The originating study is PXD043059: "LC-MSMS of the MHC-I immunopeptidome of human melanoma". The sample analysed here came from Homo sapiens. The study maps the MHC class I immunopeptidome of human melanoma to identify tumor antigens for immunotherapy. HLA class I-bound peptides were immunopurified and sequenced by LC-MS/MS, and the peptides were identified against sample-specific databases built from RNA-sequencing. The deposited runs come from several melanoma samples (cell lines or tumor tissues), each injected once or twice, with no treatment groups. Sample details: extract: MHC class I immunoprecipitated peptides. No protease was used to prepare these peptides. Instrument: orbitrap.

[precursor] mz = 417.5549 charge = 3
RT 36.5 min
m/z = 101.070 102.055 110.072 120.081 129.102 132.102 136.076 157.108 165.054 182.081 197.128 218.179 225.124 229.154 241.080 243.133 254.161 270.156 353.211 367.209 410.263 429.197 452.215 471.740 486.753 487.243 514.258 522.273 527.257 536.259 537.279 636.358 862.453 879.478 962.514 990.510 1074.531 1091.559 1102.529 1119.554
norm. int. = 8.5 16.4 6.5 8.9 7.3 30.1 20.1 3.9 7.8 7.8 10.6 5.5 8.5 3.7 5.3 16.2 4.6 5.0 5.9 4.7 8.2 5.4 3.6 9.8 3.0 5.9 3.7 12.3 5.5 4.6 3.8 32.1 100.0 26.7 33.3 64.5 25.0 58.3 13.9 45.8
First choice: RPREPPEQEL (confidence 99%)
Mods: none | Calculated mass: 1249.6415 Da | Intensity explained: 71% | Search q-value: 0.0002 | From protein: Retinitis pigmentosa 9 protein (RP9, Q8TA86) | Position in protein: 17-26 | Protein's organism: Homo sapiens | Neutral mass: 1249.643 Da | Order not shown by the fragments: R1-P2
Matched peaks: y1 132.102 | b2 254.161 | b3 410.263 | b4²⁺ 270.156 | b5 636.358 | b6²⁺ 367.209 | b7 862.453 | b8 990.510 | b9 1119.554 | y2-H2O 243.133 | b4-NH3 522.273 | b8-H2O²⁺ 486.753 | b8-NH3²⁺ 487.243 | b9-NH3 1102.529 | a8 962.514 | a9 1091.559 | int(PPEQ) 452.215 | immonium Q 101.070 | immonium E 102.055